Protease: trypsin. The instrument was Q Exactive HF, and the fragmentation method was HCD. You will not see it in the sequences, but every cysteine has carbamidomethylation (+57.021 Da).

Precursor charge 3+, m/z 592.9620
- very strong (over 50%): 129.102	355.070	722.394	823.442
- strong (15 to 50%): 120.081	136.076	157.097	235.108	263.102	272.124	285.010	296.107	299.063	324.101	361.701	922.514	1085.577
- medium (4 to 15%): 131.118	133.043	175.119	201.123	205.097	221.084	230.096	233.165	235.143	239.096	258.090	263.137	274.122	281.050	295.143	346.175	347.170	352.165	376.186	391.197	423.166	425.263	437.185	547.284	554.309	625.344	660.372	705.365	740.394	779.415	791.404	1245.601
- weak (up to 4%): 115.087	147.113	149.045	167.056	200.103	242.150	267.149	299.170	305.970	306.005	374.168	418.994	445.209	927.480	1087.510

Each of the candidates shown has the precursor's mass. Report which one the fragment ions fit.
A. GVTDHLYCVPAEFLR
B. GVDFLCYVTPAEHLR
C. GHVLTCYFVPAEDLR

Answer: B
Matched b and y ions by option: 2 for A, 12 for B and 2 for C.

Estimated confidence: 0.99
Assignments: a(2) 129.102, y(6) 722.394, y(7) 823.442, y(8) 922.514, int. DF-CO 235.108, F immonium 120.081, b(2) 157.097, int. CY-CO 296.107, y(9) 1085.577, b(3) 272.124, Y immonium 136.076, int. DF 263.102, y(6)²⁺ 361.701, int. CY 324.101, y(1) 175.119, y(10) 1245.601, y(3) 425.263, int. LC 274.122, y(5) 625.344, int. DFL 376.186, C(cam) immonium 133.043, int. LCY 437.185, y(4) 554.309, y(6)-NH3 705.365, int. VT 201.123